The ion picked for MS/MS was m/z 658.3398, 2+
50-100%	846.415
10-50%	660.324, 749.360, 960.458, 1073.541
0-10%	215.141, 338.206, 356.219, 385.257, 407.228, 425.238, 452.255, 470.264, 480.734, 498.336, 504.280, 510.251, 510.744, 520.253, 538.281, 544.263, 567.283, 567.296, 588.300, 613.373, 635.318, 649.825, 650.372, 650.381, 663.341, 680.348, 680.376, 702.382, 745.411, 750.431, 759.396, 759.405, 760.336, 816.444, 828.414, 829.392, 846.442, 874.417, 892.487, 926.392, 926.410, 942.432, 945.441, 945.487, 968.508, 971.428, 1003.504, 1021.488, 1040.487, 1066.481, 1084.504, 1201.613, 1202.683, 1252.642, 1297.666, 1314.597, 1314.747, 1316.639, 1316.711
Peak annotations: 215.141 [a2], 338.206 [b3-H2O], 356.219 [b3], 452.255 [b4-H2O], 470.264 [b4], 480.734 [y8++], 504.280 [y4], 635.318 [y5], 649.825 [prec-NH3++], 663.341 [b6-H2O], 749.360 [y6], 828.414 [y7-H2O], 829.392 [y7-NH3], 846.415 [y7], 960.458 [y8], 1073.541 [y9]
Possible identities:
- EILNPNMSQ[+0.9840]LR (confidence 0.95)
Modified residues: deamidation on Q9
Chemical formula: C55H94N16O19S
Monoisotopic mass: 1314.6602 Da
Explained intensity: 55%
Precursor neutral mass: 1314.665 Da
Stretches of unproven order: E1-I2, S8-R11

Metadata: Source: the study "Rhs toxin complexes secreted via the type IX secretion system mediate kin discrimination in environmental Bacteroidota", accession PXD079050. The sample derives from Chryseobacterium nematophagum. The study asks how Rhs toxin complexes (RtnA, RtnB, RtnC) of Chryseobacterium nematophagum are secreted and whether secretion depends on the type IX secretion system. Culture supernatant proteins (secretomes) from wild type and a T9SS mutant were compared by label-free proteomics, three replicates each. Sample details: material: culture supernatant (secreted proteins); genotype: wild type; time: overnight culture; extract: TCA precipitation. Digestion protease: trypsin. Acquisition was done on timsTOF HT.